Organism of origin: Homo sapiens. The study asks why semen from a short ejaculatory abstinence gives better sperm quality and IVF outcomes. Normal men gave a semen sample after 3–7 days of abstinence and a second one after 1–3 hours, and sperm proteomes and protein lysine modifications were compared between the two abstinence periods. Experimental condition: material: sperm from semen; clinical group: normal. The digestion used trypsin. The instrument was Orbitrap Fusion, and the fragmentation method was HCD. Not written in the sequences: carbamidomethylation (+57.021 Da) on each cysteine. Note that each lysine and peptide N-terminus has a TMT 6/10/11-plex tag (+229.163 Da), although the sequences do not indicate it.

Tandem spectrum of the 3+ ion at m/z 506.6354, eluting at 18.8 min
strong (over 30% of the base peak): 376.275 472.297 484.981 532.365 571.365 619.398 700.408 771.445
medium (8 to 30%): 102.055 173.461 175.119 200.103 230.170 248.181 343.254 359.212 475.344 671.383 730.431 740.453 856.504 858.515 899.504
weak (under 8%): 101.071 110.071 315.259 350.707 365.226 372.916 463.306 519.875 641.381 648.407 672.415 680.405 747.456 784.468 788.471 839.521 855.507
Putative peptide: EIVEAQSGVK (prob. 0.99)
PTMs: only the fixed ones
Calculated mass: 1516.8867 Da
Error: -1.5 ppm
Backbone bonds with an ion: 9 of 9
Observed mass: 1516.884 Da
Fragment matches: b4 (700.408) | y1 (376.275) | y4 (619.398) | b3 (571.365) | y3 (532.365) | b5 (771.445) | b2 (472.297) | whole tag (230.170) | y2 (475.344) | y5-NH3 (730.431) | b6 (899.504) | b1 (359.212) | immonium E (102.055) | int AQ (200.103) | immonium Q (101.071) | a4 (672.415) | y5-H2O 2+ (365.226) | y5 (747.456)
Apparently also in the isolation window: LPNSVVR, charge 2, m/z 507.32; its peaks: y1 (175.119) | b4 (641.381) | y6 (671.383) | b5 (740.453) | b6 (839.521)